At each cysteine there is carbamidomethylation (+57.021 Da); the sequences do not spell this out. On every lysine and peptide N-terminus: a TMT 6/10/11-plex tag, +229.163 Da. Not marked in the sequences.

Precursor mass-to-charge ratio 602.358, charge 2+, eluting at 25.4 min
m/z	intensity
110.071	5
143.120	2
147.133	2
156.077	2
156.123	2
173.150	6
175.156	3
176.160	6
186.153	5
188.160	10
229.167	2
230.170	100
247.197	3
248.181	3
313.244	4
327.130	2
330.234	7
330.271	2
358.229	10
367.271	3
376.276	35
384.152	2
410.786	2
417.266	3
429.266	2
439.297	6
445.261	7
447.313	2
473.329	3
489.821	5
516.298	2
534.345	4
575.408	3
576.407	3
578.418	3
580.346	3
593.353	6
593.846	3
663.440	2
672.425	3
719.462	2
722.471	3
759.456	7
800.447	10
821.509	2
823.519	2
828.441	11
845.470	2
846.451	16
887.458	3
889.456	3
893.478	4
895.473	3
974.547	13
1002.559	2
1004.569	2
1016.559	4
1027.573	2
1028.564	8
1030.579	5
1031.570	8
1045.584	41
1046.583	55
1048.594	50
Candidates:
1. QSPQSAK (confidence 0.98)
Monoisotopic mass: 1202.7025 Da; Matched intensity: 38%; Cleavages seen: 5 of 6; Source protein: V-set and transmembrane domain-containing protein 2A (Vstm2a, A0A140LHB6); Position in protein: 189-195; Organism: Mus musculus; Observed mass: 1202.701 Da; Residues whose order the peaks leave open: P3-Q4
Identified fragments: 376.28 is y1, 447.31 is y2, 534.35 is y3, 759.46 is y5, 358.23 is b1, 445.26 is b2, 828.44 is b6, 330.23 is a1, 417.27 is a2, 800.45 is a6, 593.35 is precursor-H2O 2+, 593.85 is precursor-NH3 2+, 230.17 is tag ion

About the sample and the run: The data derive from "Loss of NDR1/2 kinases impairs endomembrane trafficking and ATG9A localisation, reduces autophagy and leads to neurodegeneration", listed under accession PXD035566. Origin (species): Mus musculus. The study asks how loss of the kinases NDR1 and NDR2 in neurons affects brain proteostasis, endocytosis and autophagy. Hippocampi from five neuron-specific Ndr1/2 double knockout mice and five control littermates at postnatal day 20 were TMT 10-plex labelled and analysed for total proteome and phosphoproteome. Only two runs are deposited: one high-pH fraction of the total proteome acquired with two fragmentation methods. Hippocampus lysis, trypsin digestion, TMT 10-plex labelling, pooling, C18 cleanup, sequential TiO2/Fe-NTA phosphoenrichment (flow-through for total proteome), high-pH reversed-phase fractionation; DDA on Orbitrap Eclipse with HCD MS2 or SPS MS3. Recorded for this sample: strain: C57BL/6J background; material: hippocampus; time: postnatal day 20; extract: total proteome (phospho-enrichment flow-through), high-pH reversed-phase fraction; tmt mix: 5 control and 5 Ndr1/2 double knockout hippocampi; fraction: high-pH fraction 4. The digesting enzyme was trypsin. Spectra from Orbitrap Eclipse, fragmentation method HCD.